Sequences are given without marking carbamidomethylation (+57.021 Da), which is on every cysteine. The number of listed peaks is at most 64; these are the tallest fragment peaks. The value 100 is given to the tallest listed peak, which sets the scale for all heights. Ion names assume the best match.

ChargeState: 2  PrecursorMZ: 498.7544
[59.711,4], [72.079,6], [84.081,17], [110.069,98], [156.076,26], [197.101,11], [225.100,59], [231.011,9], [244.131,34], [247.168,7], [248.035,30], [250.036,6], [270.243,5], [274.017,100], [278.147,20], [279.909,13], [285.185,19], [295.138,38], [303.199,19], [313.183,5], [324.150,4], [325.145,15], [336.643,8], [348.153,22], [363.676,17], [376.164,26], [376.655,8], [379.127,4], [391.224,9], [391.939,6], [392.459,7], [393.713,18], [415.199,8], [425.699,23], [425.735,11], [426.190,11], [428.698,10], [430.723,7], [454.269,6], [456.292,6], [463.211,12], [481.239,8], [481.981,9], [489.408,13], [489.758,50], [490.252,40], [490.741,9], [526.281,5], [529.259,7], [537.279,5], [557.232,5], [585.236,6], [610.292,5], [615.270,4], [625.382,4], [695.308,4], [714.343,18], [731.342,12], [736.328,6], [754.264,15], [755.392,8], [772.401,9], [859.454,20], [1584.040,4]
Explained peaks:
72.079 → imm(V)
84.081 → imm(K-NH3)
110.069 → imm(H)
197.101 → a2
225.100 → b2
303.199 → y3
376.164 → b7++
425.699 → b8++
489.758 → precursor-H2O++
537.279 → y5-NH3
557.232 → b5
755.392 → y7-NH3
772.401 → y7
859.454 → y8
Suggested sequence: HSFANHGVK - 0.90
PTMs: none | Elemental formula: C44H65N15O12 | Monoisotopic mass: 995.4937 Da | Precursor error: +0.5 ppm | Backbone bonds with an ion: 6 of 8 | Source protein: Dihydrolipoyl dehydrogenase (L484_026150, W9R882) | Location: 99-107 | Residues the ladder does not order: F3-N5

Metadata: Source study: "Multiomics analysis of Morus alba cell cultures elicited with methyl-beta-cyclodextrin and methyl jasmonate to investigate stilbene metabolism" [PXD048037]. This one is from Morus alba. Sample conditions: material: suspension culture cells; extract: total protein, phenol extraction, tryptic digest. For digestion, trypsin was used. Fragmentation was carried out by CID, with 6550 iFunnel Q-TOF LC/MS as the instrument.